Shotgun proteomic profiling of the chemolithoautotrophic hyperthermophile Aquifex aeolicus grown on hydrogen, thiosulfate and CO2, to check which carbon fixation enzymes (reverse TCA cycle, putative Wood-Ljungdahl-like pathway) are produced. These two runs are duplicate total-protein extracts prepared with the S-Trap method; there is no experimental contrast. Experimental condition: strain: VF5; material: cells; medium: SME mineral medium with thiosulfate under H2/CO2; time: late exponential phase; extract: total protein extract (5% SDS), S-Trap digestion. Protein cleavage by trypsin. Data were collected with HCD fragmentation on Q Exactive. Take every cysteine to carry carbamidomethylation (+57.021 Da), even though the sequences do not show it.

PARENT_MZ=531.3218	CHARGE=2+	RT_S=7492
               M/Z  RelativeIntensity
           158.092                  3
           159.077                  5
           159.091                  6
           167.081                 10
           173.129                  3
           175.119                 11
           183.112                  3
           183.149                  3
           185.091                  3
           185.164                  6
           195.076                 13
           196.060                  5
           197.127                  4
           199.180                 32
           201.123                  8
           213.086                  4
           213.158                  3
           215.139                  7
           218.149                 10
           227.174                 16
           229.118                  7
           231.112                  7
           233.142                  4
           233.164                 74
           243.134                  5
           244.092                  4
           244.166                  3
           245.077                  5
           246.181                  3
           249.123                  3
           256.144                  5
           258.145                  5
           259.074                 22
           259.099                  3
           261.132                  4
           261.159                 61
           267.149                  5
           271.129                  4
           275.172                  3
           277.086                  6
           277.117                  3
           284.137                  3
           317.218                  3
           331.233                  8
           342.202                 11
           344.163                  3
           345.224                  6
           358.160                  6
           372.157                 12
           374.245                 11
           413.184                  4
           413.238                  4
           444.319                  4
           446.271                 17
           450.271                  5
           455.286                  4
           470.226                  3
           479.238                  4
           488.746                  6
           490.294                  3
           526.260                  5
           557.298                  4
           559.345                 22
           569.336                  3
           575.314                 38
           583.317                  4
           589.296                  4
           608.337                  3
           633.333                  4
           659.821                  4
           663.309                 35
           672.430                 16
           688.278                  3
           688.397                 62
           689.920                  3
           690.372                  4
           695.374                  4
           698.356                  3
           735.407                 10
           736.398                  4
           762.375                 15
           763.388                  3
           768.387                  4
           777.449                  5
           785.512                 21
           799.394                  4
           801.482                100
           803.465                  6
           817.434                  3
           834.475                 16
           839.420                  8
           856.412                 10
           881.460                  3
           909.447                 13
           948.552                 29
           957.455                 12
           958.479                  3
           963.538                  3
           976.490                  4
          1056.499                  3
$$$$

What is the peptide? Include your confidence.
IFLLETGLR [almost certain]

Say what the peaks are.
* 801.482 = y7
* 233.164 = a2
* 688.397 = y6
* 261.159 = b2
* 575.314 = y5
* 199.180 = internal-LL-CO
* 948.552 = y8
* 446.271 = y4
* 227.174 = internal-LL
* 374.245 = b3
* 175.119 = y1
* 215.139 = internal-LE-CO
* 345.224 = y3
* 159.077 = internal-TG
* 243.134 = internal-LE
* 557.298 = y5-H2O
* 158.092 = y1-NH3
Likely interfering peptide: LRDYDVFFLTGTDEHGLK, charge 4, m/z 532.27; its peaks: y3 317.218, y5 583.317, b5 663.309, b6 762.375, y7 799.394, y8 856.412, b7 909.447